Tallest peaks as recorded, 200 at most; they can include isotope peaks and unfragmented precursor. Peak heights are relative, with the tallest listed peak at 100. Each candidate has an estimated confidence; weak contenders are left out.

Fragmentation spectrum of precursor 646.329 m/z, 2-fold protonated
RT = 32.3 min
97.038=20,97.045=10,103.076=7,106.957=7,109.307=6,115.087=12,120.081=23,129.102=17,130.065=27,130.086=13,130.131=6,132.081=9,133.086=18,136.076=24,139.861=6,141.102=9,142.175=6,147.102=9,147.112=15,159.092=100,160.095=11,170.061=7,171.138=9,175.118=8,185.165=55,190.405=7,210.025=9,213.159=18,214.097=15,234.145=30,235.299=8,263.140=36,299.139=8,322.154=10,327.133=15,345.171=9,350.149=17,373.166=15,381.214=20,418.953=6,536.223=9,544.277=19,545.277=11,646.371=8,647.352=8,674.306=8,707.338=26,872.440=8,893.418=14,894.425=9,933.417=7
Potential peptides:
#1 VLWWYYFSK (99%)
Calculated mass: 1290.6437 Da; Share of listed intensity explained: 61%; Bonds covered: 7 of 8; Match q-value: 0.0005; Precursor neutral mass: 1290.643 Da; Order not fixed by the main ion series: V1-L2
Interpreted peaks:
mz,ion
120.08,imm F
129.10,y1-H2O
130.09,y1-NH3
136.08,imm Y
147.11,y1
159.09,imm W
160.10,imm W M+1
185.17,a2
213.16,b2
234.15,y2
299.14,int. YY-CO
322.15,int. WY-CO
327.13,int. YY
345.17,y5-H2O²⁺
350.15,int. WY
373.17,int. WW
381.21,y3
544.28,y4
545.28,y4 M+1
707.34,y5
893.42,y6
894.43,y6 M+1

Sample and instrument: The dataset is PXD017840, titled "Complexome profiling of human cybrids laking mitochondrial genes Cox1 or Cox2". The sample comes from Homo sapiens. The sample: run type: fraction series; strain: 143B osteosarcoma-derived cybrid; genotype: lacking mitochondrial MT-CO2 (Cox2); extract: blue-native gel slice, in-gel tryptic digest; fraction: 37. The protease used was trypsin. The peptide ions were fragmented by HCD; the mass spectrometer was Q Exactive.